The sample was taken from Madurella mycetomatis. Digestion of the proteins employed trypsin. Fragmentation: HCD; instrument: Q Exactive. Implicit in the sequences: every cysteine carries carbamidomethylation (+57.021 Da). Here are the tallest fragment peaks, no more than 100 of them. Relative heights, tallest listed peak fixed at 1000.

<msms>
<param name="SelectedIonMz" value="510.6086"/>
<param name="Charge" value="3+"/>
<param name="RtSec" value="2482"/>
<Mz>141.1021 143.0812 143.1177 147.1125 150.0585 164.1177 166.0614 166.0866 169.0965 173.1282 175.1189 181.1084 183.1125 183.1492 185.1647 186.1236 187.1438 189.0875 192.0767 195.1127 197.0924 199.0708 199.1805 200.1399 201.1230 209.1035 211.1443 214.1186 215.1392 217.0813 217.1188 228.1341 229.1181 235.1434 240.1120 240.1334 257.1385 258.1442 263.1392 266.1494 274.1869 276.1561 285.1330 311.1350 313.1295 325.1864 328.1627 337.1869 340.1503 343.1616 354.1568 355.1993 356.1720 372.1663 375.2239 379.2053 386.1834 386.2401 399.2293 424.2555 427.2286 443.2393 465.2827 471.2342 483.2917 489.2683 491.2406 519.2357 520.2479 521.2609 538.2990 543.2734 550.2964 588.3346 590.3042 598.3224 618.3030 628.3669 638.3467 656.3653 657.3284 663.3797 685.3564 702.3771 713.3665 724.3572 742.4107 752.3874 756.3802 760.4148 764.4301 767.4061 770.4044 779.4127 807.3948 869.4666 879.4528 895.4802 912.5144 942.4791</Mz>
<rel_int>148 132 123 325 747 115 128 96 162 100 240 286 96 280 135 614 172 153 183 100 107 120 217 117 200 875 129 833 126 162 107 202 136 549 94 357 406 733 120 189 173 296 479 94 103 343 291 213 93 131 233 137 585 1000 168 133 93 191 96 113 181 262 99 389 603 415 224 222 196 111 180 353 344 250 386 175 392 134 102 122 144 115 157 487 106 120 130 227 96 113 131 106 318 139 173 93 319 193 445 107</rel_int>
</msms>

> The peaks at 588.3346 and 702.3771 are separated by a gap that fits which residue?
They sit 114.0425 apart, and that matches asparagine (N) (residue mass 114.0429).

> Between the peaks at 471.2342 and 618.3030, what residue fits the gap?
Measured gap 147.0688 versus residue mass 147.0684: a match to phenylalanine (F).

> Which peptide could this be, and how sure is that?
VYAHFPINVNVEK (99%)

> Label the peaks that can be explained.
372.1663 = YAH internal, 258.1442 = y_2-H2O, 356.1720 = AHF internal, 235.1434 = a_2, 702.3771 = y_6, 912.5144 = y_8, 489.2683 = y_4, 618.3030 = b_5, 471.2342 = b_4, 590.3042 = a_5, 325.1864 = PIN internal, 147.1125 = y_1, 276.1561 = y_2, 328.1627 = NVN internal, 443.2393 = a_4, 588.3346 = y_5, 519.2357 = YAHF internal, 895.4802 = y_8-NH3, 427.2286 = NVNV internal, 538.2990 = PINVN internal, 375.2239 = y_3, 685.3564 = y_6-NH3, 343.1616 = NVE internal, 263.1392 = b_2, 424.2555 = PINV internal, 942.4791 = b_8, 399.2293 = y_7-H2O^2

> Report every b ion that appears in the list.
b2, b4, b5 and b8.

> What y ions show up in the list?
y1, y2, y3, y4, y5, y6 and y8.

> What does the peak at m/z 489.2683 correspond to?
m/z 489.2683 is assigned as y_4, that is, the last 4 residues (NVEK), charge 1+.